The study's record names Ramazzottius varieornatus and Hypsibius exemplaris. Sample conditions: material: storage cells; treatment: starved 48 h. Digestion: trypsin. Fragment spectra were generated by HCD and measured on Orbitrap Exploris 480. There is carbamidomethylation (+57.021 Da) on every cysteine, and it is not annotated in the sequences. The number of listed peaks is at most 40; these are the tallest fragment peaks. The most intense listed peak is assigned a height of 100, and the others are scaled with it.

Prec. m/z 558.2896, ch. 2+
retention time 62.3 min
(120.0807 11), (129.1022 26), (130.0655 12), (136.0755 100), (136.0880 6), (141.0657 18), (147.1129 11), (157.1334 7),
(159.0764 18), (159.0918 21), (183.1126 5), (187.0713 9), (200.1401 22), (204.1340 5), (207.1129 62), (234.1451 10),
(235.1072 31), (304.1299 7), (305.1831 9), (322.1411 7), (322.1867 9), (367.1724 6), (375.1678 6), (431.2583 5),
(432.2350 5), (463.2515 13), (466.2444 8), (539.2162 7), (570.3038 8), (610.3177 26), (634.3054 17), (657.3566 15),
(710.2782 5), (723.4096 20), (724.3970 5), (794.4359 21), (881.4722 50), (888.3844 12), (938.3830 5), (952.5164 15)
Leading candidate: YASALFSAASK
Confidence: 99%
Lower-ranked matches: -
Modified residues: none | Monoisotopic mass: 1114.5659 Da | Mass error: -1.1 ppm | Matched intensity: 71% | Bonds covered: 9 of 10 | Protein: Oligomycin sensitivity conferral protein (RvY_00947-1, A0A1D1UIK7) | Organism: Ramazzottius varieornatus | Observed mass: 1114.565 Da | Residues whose order the peaks leave open: S7-A8
Peak labels:
120.08: imm F
129.10: y(1)-18
136.08: imm Y
141.07: internal AS-18
147.11: y(1)
159.08: internal AS
207.11: a(2)
234.15: y(2)
235.11: b(2)
304.13: b(3)-18
305.18: y(3)
322.14: b(3)
375.17: b(4)-18
432.24: y(9)-18^2
463.25: y(5)
610.32: y(6)
723.41: y(7)
794.44: y(8)
881.47: y(9)
952.52: y(10)